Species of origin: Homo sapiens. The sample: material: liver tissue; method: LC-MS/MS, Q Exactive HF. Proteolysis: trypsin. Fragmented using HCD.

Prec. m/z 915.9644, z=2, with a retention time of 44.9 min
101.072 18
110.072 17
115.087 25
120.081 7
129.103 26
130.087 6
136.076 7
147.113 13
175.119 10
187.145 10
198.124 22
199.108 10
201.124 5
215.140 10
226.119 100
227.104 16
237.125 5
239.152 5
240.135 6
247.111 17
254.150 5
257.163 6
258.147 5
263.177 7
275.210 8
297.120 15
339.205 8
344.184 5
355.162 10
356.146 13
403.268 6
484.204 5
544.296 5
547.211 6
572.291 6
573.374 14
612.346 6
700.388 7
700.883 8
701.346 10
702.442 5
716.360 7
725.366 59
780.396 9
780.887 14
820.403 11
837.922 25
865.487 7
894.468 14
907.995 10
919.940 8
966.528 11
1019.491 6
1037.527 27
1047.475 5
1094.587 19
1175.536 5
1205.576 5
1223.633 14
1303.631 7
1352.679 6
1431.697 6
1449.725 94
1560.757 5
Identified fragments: int(PQ) 226.119, y13 1449.725, y13 2+ 725.366, a1 129.103, y15 2+ 837.922, int(PQ-CO) 198.124, y10 1094.587, Imm-Q 101.072, int(PE) 227.104, y5 573.374, y14-NH3 2+ 780.887, y11 1223.633, int(PEE) 356.146, y1 147.113, y8 966.528, int(QPE) 355.162, int(PE-CO) 199.108, y14-H2O 2+ 780.396, y2 275.210, y13-H2O 2+ 716.360, y7 865.487, Imm-Y 136.076, y1-NH3 130.087, y3 403.268, int(QK) 257.163, y12 1352.679, int(QPEE) 484.204, b2 254.150, y14-NH3 1560.757
Top hit: (+43.01)-IPQPEEGATYEGIQKK
Confidence: 0.50
Alternative assignments: (+43.01)-LPQPEEGATYEGIQKK, probability 0.50
Precursor neutral mass: 1829.914 Da